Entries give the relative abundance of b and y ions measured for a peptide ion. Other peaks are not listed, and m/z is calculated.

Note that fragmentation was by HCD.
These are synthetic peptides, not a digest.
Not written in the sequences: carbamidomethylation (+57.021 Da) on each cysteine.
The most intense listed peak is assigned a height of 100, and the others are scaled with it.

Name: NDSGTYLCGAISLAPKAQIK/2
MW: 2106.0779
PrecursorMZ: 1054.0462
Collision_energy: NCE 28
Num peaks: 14
147.113 13 y1
459.293 13 y4
638.242 14 b6
684.440 100 y6
751.326 13 b7
755.477 43 y7
816.961 12 y15(2+)
868.561 16 y8
939.511 31 y18(2+)
955.594 66 y9
1068.678 37 y10
1196.736 50 y12
1356.767 46 y13
1469.851 37 y14

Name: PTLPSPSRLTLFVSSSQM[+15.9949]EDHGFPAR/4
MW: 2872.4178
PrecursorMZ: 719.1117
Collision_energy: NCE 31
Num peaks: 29
175.119 23 y1
199.108 41 b2
312.192 14 b3
342.682 7 y6(2+)
343.209 23 y3
400.196 2 y7(2+)
475.277 11 b9(2+)
490.277 4 y4
525.801 3 b10(2+)
538.235 3 y9(2+)
547.299 15 y5
645.780 5 y11(2+)
655.877 3 b12(2+)
684.358 11 y6
689.296 5 y12(2+)
732.812 19 y13(2+)
776.383 13 b21(3+)
782.346 7 y14(2+)
793.390 9 y21(3+)
795.390 2 b22(3+)
799.385 5 y7
822.401 12 y22(3+)
854.752 100 y23(3+)
892.446 20 y24(3+)
926.129 6 y25(3+)
928.427 6 y8
973.506 5 b18(2+)
1164.070 4 b21(2+)
1464.617 2 y13

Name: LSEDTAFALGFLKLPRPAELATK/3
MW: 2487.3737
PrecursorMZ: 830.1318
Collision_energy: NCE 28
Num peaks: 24
147.113 12 y1
201.123 57 b2
248.160 8 y2
330.166 13 b3
432.282 6 y4
445.193 11 b4
546.241 11 b5
548.330 10 y10(2+)
617.278 15 b6
729.414 6 y7
742.453 5 y13(2+)
764.346 6 b7
770.964 46 y14(2+)
827.506 47 y15(2+)
835.383 8 b8
863.025 58 y16(2+)
936.559 100 y17(2+)
972.077 55 y18(2+)
982.568 6 y9
1022.601 26 y19(2+)
1080.115 47 y20(2+)
1095.652 8 y10
1121.118 7 b21(2+)
1144.636 82 y21(2+)

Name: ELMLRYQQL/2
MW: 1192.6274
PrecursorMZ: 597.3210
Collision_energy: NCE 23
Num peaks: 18
132.102 17 y1
243.134 89 b2
260.160 49 y2
374.174 24 b3
388.219 7 y3
467.744 25 b7(2+)
476.258 25 y7(2+)
487.258 3 b4
531.774 62 b8(2+)
532.800 5 y8(2+)
551.282 11 y4
643.360 22 b5
707.383 48 y5
806.423 17 b6
820.468 57 y6
934.482 96 b7
951.508 100 y7
1062.540 20 b8

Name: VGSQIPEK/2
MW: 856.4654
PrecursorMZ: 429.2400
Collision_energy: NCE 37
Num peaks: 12
147.113 14 y1
157.097 12 b2
244.129 2 b3
276.155 10 y2
372.188 1 b4
373.208 100 y3
485.272 1 b5
486.292 9 y4
614.351 1 y5
701.383 3 y6
711.367 1 b7
758.404 12 y7

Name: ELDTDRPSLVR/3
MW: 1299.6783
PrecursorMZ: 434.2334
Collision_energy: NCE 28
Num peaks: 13
175.119 4 y1
194.139 1 y3(2+)
243.134 1 b2
274.187 2 y2
286.182 2 y5(2+)
364.232 15 y6(2+)
387.271 1 y3
421.746 25 y7(2+)
472.270 45 y8(2+)
474.303 3 y4
529.783 100 y9(2+)
571.356 7 y5
586.325 5 y10(2+)

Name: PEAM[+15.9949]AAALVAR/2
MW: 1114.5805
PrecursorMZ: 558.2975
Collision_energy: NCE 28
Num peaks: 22
175.119 14 y1
227.103 100 b2
246.156 13 y2
298.140 48 b3
345.224 15 y3
409.731 5 y8(2+)
445.175 25 b4
445.250 12 y9(2+)
458.309 17 y4
509.771 4 y10(2+)
516.212 16 b5
529.346 38 y5
587.249 11 b6
600.383 49 y6
658.286 8 b7
671.420 58 y7
771.371 7 b8
818.455 27 y8
870.439 4 b9
889.492 82 y9
941.476 3 b10
1018.535 21 y10

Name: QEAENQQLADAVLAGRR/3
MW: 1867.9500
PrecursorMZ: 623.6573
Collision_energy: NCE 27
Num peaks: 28
175.119 6 y1
194.624 1 y3(2+)
230.143 2 y4(2+)
258.108 23 b2
286.685 3 y5(2+)
329.146 8 b3
336.219 1 y6(2+)
371.738 18 y7(2+)
388.242 1 y3
429.251 7 y8(2+)
458.188 2 b4
459.279 2 y4
464.770 31 y9(2+)
521.312 44 y10(2+)
572.231 2 b5
572.363 3 y5
585.341 62 y11(2+)
649.370 52 y12(2+)
671.431 1 y6
700.290 1 b6
706.392 100 y13(2+)
742.468 7 y7
770.913 39 y14(2+)
806.432 91 y15(2+)
847.926 1 b16(2+)
857.495 1 y8
870.953 12 y16(2+)
928.532 1 y9

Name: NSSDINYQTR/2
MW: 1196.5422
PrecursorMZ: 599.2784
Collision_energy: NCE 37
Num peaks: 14
175.119 22 y1
202.082 40 b2
276.167 19 y2
289.114 3 b3
404.141 11 b4
404.225 24 y3
517.225 1 b5
567.289 44 y4
631.268 1 b6
681.331 100 y5
794.416 58 y6
909.442 42 y7
996.474 54 y8
1083.506 8 y9

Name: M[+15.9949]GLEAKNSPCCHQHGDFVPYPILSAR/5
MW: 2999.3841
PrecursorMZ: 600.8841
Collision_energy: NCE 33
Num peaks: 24
175.119 10 y1
205.064 5 b2
246.156 3 y2
318.148 9 b3
328.708 40 y6(2+)
333.188 18 y3
446.272 81 y4
447.191 3 b4
518.228 2 b5
556.234 1 b14(3+)
559.356 34 y5
613.584 48 b16(3+)
656.409 100 y6
662.607 44 b17(3+)
695.629 12 b18(3+)
727.980 2 b19(3+)
765.318 1 b13(2+)
819.472 5 y7
833.848 3 b14(2+)
847.398 2 b8
916.525 8 y8
919.872 14 b16(2+)
993.406 16 b17(2+)
1042.940 20 b18(2+)